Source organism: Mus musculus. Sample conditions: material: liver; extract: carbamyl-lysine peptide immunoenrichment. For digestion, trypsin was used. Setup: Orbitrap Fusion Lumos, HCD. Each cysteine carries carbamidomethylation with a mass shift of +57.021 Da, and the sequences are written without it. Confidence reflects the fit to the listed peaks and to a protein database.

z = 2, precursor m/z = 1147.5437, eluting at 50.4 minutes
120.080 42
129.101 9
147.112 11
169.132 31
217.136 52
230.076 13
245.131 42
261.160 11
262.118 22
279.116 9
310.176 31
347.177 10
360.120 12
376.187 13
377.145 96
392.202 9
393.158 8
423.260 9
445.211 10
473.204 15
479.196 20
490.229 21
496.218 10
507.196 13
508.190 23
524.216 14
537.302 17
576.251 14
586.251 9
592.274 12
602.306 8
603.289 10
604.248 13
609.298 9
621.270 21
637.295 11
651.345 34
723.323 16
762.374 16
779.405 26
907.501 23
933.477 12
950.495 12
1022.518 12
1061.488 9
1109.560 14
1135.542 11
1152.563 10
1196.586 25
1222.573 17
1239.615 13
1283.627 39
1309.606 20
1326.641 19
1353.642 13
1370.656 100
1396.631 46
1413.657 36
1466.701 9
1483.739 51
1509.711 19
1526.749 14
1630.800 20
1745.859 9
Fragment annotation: none made
Sequence: not identified
Observed mass: 2293.073 Da